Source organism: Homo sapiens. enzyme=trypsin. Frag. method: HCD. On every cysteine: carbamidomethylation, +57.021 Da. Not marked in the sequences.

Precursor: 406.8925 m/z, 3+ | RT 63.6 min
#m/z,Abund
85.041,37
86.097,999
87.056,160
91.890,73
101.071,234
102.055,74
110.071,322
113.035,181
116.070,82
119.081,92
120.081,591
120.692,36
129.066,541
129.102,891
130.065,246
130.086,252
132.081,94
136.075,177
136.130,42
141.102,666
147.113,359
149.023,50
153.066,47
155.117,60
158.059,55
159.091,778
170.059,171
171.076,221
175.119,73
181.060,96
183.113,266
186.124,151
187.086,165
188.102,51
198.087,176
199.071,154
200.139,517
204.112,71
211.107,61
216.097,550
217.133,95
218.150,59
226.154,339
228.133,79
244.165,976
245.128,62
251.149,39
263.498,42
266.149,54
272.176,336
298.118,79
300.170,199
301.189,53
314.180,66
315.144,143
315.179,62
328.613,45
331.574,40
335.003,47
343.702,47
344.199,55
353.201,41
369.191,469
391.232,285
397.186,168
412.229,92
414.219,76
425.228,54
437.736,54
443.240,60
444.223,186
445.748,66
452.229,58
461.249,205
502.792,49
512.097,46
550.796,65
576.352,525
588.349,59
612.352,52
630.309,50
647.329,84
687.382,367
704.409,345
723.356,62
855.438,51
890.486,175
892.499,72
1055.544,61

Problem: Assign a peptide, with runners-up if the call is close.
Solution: TNLWQGKFPK [99%]

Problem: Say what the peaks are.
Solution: 147.113 is y1 | 244.165 is y2 | 391.232 is y3 | 576.352 is y5 | 704.409 is y6 | 890.486 is y7 | 445.748 is y7 2+ | 216.097 is b2 | 129.102 is y1-H2O | 130.086 is y1-NH3 | 226.154 is y2-H2O | 687.382 is y6-NH3 | 344.199 is y6-NH3 2+ | 550.796 is y9-NH3 2+ | 198.087 is b2-H2O | 199.071 is b2-NH3 | 188.102 is a2 | 301.189 is a3 | 186.124 is internal GK | 200.139 is internal NL-CO | 217.133 is internal FP-CO | 228.133 is internal NL | 245.128 is internal FP | 272.176 is internal LW-CO | 300.170 is internal LW | 314.180 is internal QGK | 315.144 is internal WQ | 461.249 is internal QGKF | 86.097 is immonium L/I | 87.056 is immonium N | 101.071 is immonium Q | 120.081 is immonium F | 159.091 is immonium W

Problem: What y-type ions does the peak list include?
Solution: y1, y2, y3, y5, y6 and y7.

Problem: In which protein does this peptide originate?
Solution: Inactive C-alpha-formylglycine-generating enzyme 2 (SUMF2, Q8NBJ7), residues 193 to 202.

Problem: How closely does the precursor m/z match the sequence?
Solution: Theoretical m/z 406.8925; mass error 0.0 ppm.